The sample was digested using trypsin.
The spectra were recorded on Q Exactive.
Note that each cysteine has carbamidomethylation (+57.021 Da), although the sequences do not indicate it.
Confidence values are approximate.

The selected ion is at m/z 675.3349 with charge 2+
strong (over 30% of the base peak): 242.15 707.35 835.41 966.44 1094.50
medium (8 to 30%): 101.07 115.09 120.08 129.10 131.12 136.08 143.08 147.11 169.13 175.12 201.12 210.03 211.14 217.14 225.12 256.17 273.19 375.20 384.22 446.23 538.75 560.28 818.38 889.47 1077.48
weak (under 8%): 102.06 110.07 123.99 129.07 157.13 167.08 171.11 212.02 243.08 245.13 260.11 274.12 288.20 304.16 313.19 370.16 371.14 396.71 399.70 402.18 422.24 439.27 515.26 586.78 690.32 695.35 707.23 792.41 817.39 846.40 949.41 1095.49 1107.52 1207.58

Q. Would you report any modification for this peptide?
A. No, there is none to report.

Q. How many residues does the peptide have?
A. 12 amino acid residues.

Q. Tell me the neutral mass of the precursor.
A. 1348.655 Da. Working: subtract the proton mass 1.00728 from the m/z, then multiply by 2.

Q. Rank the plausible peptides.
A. AALQMQFNAAER
Probability correct: 99%
Could also be: nothing close

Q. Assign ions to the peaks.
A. 101.07 [imm. Q], 102.06 [imm. E], 115.09 [a2+], 120.08 [imm. F], 143.08 [b2+], 175.12 [y1+], 242.15 [internal LQ], 256.17 [b3+], 260.11 [internal QM], 304.16 [y2+], 313.19 [internal ALQ], 375.20 [y3+], 384.22 [b4+], 446.23 [y4+], 515.26 [b5+], 538.75 [y9-H2O++], 560.28 [y5+], 690.32 [y6-NH3+], 707.35 [y6+], 817.39 [y7-H2O+], 818.38 [y7-NH3+], 835.41 [y7+], 966.44 [y8+], 1077.48 [y9-NH3+], 1094.50 [y9+], 1207.58 [y10+]

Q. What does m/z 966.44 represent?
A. m/z 966.44 is due to y8+, that is, the last 8 residues (MQFNAAER), charge 1+.